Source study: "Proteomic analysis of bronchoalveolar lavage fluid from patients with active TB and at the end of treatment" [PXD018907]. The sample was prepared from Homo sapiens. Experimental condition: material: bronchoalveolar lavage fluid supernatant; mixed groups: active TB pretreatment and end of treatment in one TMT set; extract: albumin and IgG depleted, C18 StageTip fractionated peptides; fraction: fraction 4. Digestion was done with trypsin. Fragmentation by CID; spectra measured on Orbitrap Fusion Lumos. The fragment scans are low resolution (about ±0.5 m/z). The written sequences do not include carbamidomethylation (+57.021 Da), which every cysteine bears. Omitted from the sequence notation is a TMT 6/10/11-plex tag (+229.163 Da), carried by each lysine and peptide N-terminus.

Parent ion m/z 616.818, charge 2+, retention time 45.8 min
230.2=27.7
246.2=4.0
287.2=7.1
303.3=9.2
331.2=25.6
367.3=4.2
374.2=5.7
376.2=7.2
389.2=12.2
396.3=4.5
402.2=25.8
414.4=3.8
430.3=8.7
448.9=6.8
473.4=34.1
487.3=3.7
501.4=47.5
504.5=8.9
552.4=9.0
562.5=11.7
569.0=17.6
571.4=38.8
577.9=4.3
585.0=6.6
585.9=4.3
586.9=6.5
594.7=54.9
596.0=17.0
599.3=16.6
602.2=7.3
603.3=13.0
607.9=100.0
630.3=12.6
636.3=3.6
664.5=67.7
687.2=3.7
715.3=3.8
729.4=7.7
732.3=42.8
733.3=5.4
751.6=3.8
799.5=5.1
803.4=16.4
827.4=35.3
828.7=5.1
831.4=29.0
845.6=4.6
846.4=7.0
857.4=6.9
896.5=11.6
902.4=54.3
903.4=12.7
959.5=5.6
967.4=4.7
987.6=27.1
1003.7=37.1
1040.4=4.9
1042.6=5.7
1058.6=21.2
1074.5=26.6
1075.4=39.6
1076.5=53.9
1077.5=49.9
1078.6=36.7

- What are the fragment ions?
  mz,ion
246.2,y2
732.3,y5
831.4,y6
902.4,y7
331.2,b1
402.2,b2
501.4,b3
664.5,b4
827.4,b5
987.6,b6
1058.6,b7
389.2,y3-NH3
715.3,y5-NH3
303.3,a1
374.2,a2
473.4,a3
799.5,a5
959.5,a6
607.9,parent-H2O^2+
733.3,y5 iso1
903.4,y7 iso1

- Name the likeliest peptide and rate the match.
  TAVYYCAR
Match probability: 0.99

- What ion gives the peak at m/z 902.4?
  The peak at m/z 902.4 comes from y7, that is, the last 7 residues (AVYYCAR), charge 1+.

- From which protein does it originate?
  Immunoglobulin heavy variable 6-1 (IGHV6-1, A0A0B4J1U7), residues 114 to 121 (shared; other genes: 32).

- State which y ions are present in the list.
  y2, y5, y6 and y7.

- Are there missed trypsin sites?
  Missed cleavages: none.